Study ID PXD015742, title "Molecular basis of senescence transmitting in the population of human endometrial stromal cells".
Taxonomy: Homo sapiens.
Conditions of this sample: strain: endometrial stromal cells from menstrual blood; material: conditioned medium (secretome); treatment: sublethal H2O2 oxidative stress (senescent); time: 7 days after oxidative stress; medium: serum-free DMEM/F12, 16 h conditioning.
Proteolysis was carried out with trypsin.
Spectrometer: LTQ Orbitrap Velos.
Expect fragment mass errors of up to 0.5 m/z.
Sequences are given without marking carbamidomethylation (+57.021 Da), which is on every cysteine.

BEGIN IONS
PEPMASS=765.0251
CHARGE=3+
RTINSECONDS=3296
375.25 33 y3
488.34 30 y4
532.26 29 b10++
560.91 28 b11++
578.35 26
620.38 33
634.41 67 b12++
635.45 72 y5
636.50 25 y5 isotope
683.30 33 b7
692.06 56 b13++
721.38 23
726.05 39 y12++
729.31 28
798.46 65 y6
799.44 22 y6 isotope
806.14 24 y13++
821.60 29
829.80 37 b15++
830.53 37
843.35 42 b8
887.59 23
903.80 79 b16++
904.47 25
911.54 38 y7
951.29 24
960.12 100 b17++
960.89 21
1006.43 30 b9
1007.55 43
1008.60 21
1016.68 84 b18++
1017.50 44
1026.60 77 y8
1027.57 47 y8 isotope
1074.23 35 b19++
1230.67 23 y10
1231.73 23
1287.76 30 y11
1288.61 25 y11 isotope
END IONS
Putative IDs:
1. REDGGPACYGGFDLYFILDK	firm, 99%
Modified residues: only the fixed ones
Chemical formula: C104H149N25O32S
Monoisotopic mass: 2292.0521 Da
Precursor mass error: +0.6 ppm
Protein: Anthrax toxin receptor 1 (ANTXR1, Q9H6X2)
Residues: 32-51
Precursor neutral mass: 2292.053 Da